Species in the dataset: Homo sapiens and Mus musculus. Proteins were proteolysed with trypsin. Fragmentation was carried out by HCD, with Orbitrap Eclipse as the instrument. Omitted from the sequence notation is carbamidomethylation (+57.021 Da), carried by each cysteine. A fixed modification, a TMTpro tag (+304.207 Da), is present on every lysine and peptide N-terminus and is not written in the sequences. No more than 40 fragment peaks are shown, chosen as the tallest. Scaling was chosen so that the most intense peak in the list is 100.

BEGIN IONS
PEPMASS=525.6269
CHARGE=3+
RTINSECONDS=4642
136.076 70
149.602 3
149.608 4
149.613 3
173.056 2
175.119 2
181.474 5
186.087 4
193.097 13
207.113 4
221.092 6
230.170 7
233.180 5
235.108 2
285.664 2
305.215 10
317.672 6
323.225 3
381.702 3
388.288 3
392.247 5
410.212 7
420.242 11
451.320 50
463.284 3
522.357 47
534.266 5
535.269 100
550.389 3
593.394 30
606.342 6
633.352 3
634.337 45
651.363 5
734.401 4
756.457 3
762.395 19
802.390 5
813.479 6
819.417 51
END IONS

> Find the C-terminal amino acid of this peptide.
Lysine (K).

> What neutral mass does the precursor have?
1573.859 Da = 3 × (m/z − 1.00728).

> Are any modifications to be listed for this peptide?
None.

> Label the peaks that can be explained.
y1 +K 451.320, y2 +A 522.357, y3 +A 593.394, y4 +Y 756.457, y5 +G 813.479, b1 +D 420.242, b2 +D 535.269, b3 +V 634.337, b4 +Q 762.395, b5 +G 819.417, b5-17 802.390, a1 392.247, a3 606.342, a4 734.401, internal-QG 186.087, internal-GY-28 193.097, internal-YA-28 207.113, internal-GY 221.092, internal-YA 235.108, imm Y 136.076, intact tag 305.215

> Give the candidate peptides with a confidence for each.
DDVQGYAAK (confidence 99%)

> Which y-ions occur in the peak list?
y1, y2, y3, y4 and y5.

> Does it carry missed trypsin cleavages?
Zero.